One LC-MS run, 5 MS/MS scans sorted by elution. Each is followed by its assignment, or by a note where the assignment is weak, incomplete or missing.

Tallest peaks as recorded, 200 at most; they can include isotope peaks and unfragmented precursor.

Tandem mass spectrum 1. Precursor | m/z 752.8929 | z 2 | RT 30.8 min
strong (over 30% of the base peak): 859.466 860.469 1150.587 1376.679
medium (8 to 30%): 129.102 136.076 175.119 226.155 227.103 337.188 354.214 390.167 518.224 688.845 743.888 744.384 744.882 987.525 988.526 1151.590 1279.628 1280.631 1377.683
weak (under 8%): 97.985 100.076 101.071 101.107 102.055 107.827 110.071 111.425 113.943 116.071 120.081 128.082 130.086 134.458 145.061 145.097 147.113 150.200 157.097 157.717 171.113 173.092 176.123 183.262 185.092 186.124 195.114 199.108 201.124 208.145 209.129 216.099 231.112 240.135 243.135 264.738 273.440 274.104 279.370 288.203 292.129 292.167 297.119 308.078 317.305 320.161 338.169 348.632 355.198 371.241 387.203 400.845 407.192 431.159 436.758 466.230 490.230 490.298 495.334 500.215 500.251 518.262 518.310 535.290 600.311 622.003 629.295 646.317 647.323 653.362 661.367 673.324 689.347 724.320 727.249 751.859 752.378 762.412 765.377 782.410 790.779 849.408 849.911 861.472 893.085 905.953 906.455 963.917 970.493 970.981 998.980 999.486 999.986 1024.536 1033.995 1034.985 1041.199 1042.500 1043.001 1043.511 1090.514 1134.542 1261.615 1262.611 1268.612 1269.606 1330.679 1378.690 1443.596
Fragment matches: 175.119 y1; 371.241 y3; 518.310 y4; 661.367 y5; 762.412 y6; 859.466 y7; 987.525 y8; 1150.587 y9; 1279.628 y10; 1376.679 y11; 688.845 y11²⁺; 226.155 b2; 355.198 b3; 518.262 b4; 646.317 b5; 1134.542 b9; 1330.679 b11; 354.214 y3-NH3; 970.493 y8-NH3; 1261.615 y10-H2O; 208.145 b2-H2O; 209.129 b2-NH3; 337.188 b3-H2O; 338.169 b3-NH3; 500.251 b4-H2O; 629.295 b5-NH3; 101.107 a1; 743.888 prec-H2O²⁺; 744.384 prec-NH3²⁺; 171.113 internal-PT-CO; 199.108 internal-PT; 227.103 internal-PE; 292.129 internal-YQ; 390.167 internal-PEY; 490.230 internal-YQPT; 518.224 internal-PEYQ; 101.071 immonium Q; 102.055 immonium E; 120.081 immonium F; 136.076 immonium Y; 176.123 y1 iso1; 647.323 b5 iso1; 689.347 y11²⁺ iso1; 744.882 prec-NH3²⁺ iso1; 860.469 y7 iso1; 861.472 y7 iso2; 988.526 y8 iso1; 1151.590 y9 iso1; 1262.611 y10-H2O iso1; 1280.631 y10 iso1; 1377.683 y11 iso1; 1378.690 y11 iso2
Leading candidate: KPEYQPTE(me)FPVR
Probability correct: 90%
Bond coverage: 10 of 11
Order not shown by the fragments: P10-V11

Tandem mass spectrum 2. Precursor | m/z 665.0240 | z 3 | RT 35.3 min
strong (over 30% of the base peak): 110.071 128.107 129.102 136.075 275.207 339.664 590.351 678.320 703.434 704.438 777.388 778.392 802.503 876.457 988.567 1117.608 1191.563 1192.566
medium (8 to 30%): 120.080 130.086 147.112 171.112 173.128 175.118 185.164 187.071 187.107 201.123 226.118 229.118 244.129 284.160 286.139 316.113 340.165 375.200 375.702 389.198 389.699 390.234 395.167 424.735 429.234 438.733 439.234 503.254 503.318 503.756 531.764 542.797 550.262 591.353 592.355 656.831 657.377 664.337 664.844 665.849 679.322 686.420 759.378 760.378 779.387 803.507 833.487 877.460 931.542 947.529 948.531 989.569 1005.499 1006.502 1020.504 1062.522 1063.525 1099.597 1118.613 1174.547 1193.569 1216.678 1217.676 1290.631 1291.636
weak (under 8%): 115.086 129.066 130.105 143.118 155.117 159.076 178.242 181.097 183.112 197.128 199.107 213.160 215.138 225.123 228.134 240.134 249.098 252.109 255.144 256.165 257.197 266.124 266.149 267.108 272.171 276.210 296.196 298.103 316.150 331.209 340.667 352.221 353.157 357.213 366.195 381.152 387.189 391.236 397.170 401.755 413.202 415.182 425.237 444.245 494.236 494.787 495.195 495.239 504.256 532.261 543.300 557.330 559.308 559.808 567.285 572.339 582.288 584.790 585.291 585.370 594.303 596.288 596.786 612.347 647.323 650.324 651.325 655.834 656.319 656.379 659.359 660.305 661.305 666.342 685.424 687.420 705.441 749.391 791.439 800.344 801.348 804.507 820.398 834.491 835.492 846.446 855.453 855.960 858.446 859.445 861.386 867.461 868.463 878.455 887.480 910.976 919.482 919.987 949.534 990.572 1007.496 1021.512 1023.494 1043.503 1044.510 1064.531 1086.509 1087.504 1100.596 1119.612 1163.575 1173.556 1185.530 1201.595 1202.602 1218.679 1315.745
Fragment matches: 147.112 y1; 275.207 y2; 390.234 y3; 503.318 y4; 590.351 y5; 703.434 y6; 352.221 y6²⁺; 802.503 y7; 401.755 y7²⁺; 931.542 y8; 988.567 y9; 494.787 y9²⁺; 1117.608 y10; 559.308 y10²⁺; 1216.678 y11; 1315.745 y12; 855.453 y15²⁺; 919.482 y16²⁺; 284.160 b2; 413.202 b3; 550.262 b4; 678.320 b5; 339.664 b5²⁺; 777.388 b6; 389.198 b6²⁺; 876.457 b7; 438.733 b7²⁺; 1005.499 b8; 503.254 b8²⁺; 1062.522 b9; 531.764 b9²⁺; 1191.563 b10; 596.288 b10²⁺; 1290.631 b11; 129.102 y1-H2O; 130.086 y1-NH3; 257.197 y2-H2O; 187.107 y3-NH3²⁺; 572.339 y5-H2O; 685.424 y6-H2O; 1099.597 y10-H2O; 846.446 y15-H2O²⁺; 910.976 y16-NH3²⁺; 266.149 b2-H2O; 660.305 b5-H2O; 759.378 b6-H2O; 858.446 b7-H2O; 1044.510 b9-H2O; 1173.556 b10-H2O; 1174.547 b10-NH3; 128.107 a1; 256.165 a2; 650.324 a5; 749.391 a6; 1163.575 a10; 159.076 internal-EG-CO; 173.128 internal-IS-CO; 183.112 internal-IS-H2O; 185.164 internal-VI-CO; 187.071 internal-EG; 201.123 internal-IS; 213.160 internal-VI; 228.134 internal-QV; 229.118 internal-VE; 244.129 internal-DK; 249.098 internal-EH-H2O; 266.124 internal-HQ; 267.108 internal-EH; 286.139 internal-VEG; 298.103 internal-EGE-H2O; 316.113 internal-EGE; 316.150 internal-SID; 357.213 internal-IDK; 395.167 internal-QEH; 415.182 internal-VEGE; 429.234 internal-EVIS; 444.245 internal-SIDK; 494.236 internal-EHQV; 110.071 immonium H; 130.105 y1-H2O iso1; 276.210 y2 iso1; 340.165 b5²⁺ iso1; 340.667 b5²⁺ iso2; 389.699 b6²⁺ iso1; 391.236 y3 iso1; 439.234 b7²⁺ iso1; 503.756 b8²⁺ iso1; 504.256 b8²⁺ iso2; 532.261 b9²⁺ iso1; 559.808 y10²⁺ iso1; 591.353 y5 iso1; 592.355 y5 iso2; 596.786 b10²⁺ iso1; 651.325 a5 iso1; 679.322 b5 iso1; 704.438 y6 iso1; 705.441 y6 iso2; 760.378 b6-H2O iso1; 778.392 b6 iso1; 803.507 y7 iso1; 804.507 y7 iso2; 855.960 y15²⁺ iso1; 859.445 b7-H2O iso1; 877.460 b7 iso1; 919.987 y16²⁺ iso1; 989.569 y9 iso1; 990.572 y9 iso2; 1006.502 b8 iso1; 1063.525 b9 iso1; 1064.531 b9 iso2; 1100.596 y10-H2O iso1; 1118.613 y10 iso1; 1119.612 y10 iso2; 1192.566 b10 iso1; 1193.569 b10 iso2; 1217.676 y11 iso1; 1218.679 y11 iso2; 1291.636 b11 iso1
Leading candidate: (ac)-IQEHQVVEGEVISIDKK
Probability correct: 70%
Alternative assignments: none of these [30%]

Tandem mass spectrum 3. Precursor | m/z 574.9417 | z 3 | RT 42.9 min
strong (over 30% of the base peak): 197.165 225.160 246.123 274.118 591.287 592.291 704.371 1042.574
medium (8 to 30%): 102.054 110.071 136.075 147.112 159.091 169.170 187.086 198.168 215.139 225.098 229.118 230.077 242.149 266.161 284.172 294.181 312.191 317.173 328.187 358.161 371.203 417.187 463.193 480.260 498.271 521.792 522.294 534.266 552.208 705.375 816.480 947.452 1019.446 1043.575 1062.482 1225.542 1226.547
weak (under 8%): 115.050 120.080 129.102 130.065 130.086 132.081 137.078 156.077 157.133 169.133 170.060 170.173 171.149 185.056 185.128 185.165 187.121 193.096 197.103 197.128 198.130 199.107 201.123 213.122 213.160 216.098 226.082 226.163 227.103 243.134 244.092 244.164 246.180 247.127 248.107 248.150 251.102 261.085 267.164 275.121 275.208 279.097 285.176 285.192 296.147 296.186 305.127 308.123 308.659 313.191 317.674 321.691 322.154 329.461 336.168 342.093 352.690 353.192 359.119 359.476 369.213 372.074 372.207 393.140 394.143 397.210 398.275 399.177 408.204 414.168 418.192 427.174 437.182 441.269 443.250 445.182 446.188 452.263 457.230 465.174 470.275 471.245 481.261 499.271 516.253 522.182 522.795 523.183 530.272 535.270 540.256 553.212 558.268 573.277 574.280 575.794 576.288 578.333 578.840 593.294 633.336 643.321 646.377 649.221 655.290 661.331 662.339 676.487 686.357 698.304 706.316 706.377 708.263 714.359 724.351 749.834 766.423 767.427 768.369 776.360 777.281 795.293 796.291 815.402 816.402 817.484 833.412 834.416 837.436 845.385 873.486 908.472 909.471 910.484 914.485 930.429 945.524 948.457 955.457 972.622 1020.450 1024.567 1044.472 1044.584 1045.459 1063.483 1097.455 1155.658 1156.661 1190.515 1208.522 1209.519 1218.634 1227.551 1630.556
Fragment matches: 147.112 y1; 284.172 y2; 371.203 y3; 534.266 y4; 591.287 y5; 296.147 y5²⁺; 704.371 y6; 352.690 y6²⁺; 833.412 y7; 947.452 y8; 1062.482 y9; 1225.542 y10; 706.316 y11²⁺; 749.834 y12²⁺; 225.160 b2; 312.191 b3; 498.271 b4; 661.331 b5; 776.360 b6; 1019.446 b8; 129.102 y1-H2O; 130.086 y1-NH3; 266.161 y2-H2O; 353.192 y3-H2O; 516.253 y4-H2O; 573.277 y5-H2O; 686.357 y6-H2O; 815.402 y7-H2O; 408.204 y7-H2O²⁺; 930.429 y8-NH3; 1044.472 y9-H2O; 1045.459 y9-NH3; 1208.522 y10-NH3; 294.181 b3-H2O; 480.260 b4-H2O; 643.321 b5-H2O; 197.165 a2; 470.275 a4; 633.336 a5; 197.103 internal-SH-CO; 215.139 internal-EI-CO; 216.098 internal-NE-CO; 225.098 internal-SH; 226.082 internal-NE-H2O; 230.077 internal-DN; 243.134 internal-EI; 244.092 internal-NE; 246.123 internal-SW-CO; 251.102 internal-YS; 274.118 internal-SW; 279.097 internal-YD; 308.123 internal-GYS; 359.119 internal-DNE; 393.140 internal-YDN; 437.182 internal-SWY; 445.182 internal-GYSH; 465.174 internal-WYD; 522.182 internal-YDNE; 552.208 internal-SWYD; 102.054 immonium E; 110.071 immonium H; 136.075 immonium Y; 159.091 immonium W; 137.078 immonium Y iso1; 198.168 a2 iso1; 226.163 b2 iso1; 247.127 internal-SW-CO iso1; 267.164 y2-H2O iso1; 275.121 internal-SW iso1; 285.176 y2 iso1; 372.207 y3 iso1; 394.143 internal-YDN iso1; 446.188 internal-GYSH iso1; 481.261 b4-H2O iso1; 499.271 b4 iso1; 535.270 y4 iso1; 553.212 internal-SWYD iso1; 574.280 y5-H2O iso1; 592.291 y5 iso1; 593.294 y5 iso2; 662.339 b5 iso1; 705.375 y6 iso1; 706.377 y6 iso2; 816.402 y7-H2O iso1; 834.416 y7 iso1; 948.457 y8 iso1; 1020.450 b8 iso1; 1063.483 y9 iso1; 1209.519 y10-NH3 iso1; 1226.547 y10 iso1; 1227.551 y10 iso2
Leading candidate: (+26)-VVSWYDNEIGYSHK
Probability correct: 90%
Bond coverage: 12 of 13
Order not shown by the fragments: V1-V2

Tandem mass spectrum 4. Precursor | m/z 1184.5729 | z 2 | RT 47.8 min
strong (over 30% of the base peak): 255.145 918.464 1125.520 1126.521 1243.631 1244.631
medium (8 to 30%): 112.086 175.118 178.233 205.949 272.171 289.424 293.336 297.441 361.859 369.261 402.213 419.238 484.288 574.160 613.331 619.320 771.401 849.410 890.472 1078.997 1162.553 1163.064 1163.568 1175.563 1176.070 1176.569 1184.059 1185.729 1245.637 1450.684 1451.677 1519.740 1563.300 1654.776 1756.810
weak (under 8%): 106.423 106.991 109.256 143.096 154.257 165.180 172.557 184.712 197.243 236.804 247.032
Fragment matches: 175.118 y1; 272.171 y2; 419.238 y3; 619.320 y5; 849.410 y7; 1125.520 y9; 1450.684 y12; 1654.776 y14; 369.261 b3; 484.288 b4; 613.331 b5; 771.401 b7; 918.464 b8; 1243.631 b11; 1519.740 b13; 255.145 y2-NH3; 402.213 y3-NH3; 890.472 a8; 1175.563 prec-H2O²⁺; 112.086 immonium R-NH3; 1126.521 y9 iso1; 1176.070 prec-H2O²⁺ iso1; 1176.569 prec-H2O²⁺ iso2; 1244.631 b11 iso1; 1245.637 b11 iso2; 1451.677 y12 iso1
Leading candidate: IVRDETGFPLDFETEGE(me)FPR
Probability correct: 85%
Alternative assignments: none of these [15%]
Bond coverage: 12 of 19
Order not shown by the fragments: I1-R3, P9-D11, F12-E13, T14-E15, G16-E17

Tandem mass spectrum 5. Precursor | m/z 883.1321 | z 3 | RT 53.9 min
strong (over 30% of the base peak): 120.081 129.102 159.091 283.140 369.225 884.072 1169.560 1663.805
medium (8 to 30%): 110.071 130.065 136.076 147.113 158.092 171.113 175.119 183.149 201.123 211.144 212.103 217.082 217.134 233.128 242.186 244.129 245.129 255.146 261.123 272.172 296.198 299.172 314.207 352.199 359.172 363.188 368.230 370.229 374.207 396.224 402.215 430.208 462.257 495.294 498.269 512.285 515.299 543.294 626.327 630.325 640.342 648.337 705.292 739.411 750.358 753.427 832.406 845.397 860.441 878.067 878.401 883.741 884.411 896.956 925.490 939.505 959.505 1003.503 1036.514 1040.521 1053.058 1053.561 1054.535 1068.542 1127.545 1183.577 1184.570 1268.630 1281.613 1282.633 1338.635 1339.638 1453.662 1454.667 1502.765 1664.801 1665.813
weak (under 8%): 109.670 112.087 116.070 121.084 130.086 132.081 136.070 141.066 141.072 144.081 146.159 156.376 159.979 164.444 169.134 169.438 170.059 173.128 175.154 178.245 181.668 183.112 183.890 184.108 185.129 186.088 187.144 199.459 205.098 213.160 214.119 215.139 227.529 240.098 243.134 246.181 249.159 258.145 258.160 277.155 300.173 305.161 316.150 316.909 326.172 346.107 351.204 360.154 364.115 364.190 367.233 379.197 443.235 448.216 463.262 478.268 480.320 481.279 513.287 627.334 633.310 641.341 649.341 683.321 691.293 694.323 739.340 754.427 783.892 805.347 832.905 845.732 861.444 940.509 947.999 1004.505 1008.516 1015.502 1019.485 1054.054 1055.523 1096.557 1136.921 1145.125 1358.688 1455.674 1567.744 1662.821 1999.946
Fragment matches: 147.113 y1; 363.188 y3; 462.257 y4; 648.337 y5; 374.207 y6²⁺; 1008.516 y8; 1281.613 y11; 1338.635 y12; 1453.662 y13; 1663.805 y15; 832.406 y15²⁺; 1053.058 y19²⁺; 245.129 b2; 359.172 b3; 430.208 b4; 543.294 b5; 129.102 y1-H2O; 130.086 y1-NH3; 258.145 y2-H2O; 630.325 y5-H2O; 217.134 a2; 402.215 a4; 515.299 a5; 283.140 internal-PNA; 296.198 internal-IVT-H2O; 299.172 internal-NAI; 314.207 internal-IVT; 316.150 internal-VSE; 326.172 internal-PIN(deam); 396.224 internal-PNAI; 495.294 internal-PNAIV; 120.081 immonium F; 159.091 immonium W; 121.084 immonium F iso1; 364.190 y3 iso1; 463.262 y4 iso1; 649.341 y5 iso1; 832.905 y15²⁺ iso1; 1053.561 y19²⁺ iso1; 1054.054 y19²⁺ iso2; 1339.638 y12 iso1; 1454.667 y13 iso1; 1455.674 y13 iso2; 1664.801 y15 iso1; 1665.813 y15 iso2
Leading candidate: FPNAIVTIKPIN(deam)GGESFNVWVSEK
Probability correct: 99%
Bond coverage: 14 of 23
Order not shown by the fragments: F1-P2, V6-K9, P10-I11, G14-S16, F17-N18, S22-E23

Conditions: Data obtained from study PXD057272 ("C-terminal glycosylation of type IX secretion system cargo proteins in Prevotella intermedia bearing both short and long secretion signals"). The sample comes from Prevotella intermedia ATCC 25611 = DSM 20706. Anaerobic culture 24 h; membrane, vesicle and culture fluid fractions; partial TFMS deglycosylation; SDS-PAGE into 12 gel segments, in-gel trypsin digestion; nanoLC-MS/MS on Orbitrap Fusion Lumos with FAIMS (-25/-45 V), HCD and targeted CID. Conditions of this sample: strain: ATCC 25611; medium: brain-heart infusion and tryptic soy broth with hemin, vitamin K and cysteine; time: 24 h growth. Digestion was done with trypsin. Note that the instrument was Orbitrap Fusion Lumos.